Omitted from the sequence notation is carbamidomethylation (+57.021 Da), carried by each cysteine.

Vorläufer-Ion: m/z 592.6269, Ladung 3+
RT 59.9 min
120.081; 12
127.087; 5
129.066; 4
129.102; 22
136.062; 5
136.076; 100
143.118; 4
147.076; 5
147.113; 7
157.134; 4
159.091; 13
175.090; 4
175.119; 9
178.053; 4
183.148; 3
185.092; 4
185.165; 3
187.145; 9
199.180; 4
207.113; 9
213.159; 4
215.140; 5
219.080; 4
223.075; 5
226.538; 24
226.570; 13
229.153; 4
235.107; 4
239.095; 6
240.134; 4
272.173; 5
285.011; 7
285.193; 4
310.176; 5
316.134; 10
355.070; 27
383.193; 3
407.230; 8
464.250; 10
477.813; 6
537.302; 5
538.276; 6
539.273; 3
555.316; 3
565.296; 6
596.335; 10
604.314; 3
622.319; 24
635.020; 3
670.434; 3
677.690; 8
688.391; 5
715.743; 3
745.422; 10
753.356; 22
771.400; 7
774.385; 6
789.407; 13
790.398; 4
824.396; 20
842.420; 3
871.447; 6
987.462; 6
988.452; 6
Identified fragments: 136.08 imm(Y), 622.32 y6, 753.36 y7, 129.10 y1-H2O, 824.40 y8, 789.41 b7, 464.25 y4, 207.11 YA-CO internal, 407.23 y3, 147.11 y1, 771.40 b7-H2O, 987.46 y9, 565.30 y5, 537.30 b5-H2O, 310.18 y2, 147.08 y2-NH3++, 235.11 YA internal, 240.13 b2-H2O, 185.09 SP internal, 555.32 b5, 604.31 y6-H2O
Candidate sequences:
1. EKSPLYAYAMGTGPYK, 0.99
Modified residues: none | Calculated mass: 1774.8600 Da | Matched intensity: 50% | Measured neutral mass: 1774.859 Da

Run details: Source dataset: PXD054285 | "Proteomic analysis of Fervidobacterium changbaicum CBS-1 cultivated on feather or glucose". Sample from Fervidobacterium changbaicum. The sample: strain: CBS-1; genome: CP026721. Enzyme: trypsin. Acquisition instrument: Orbitrap Exploris 480.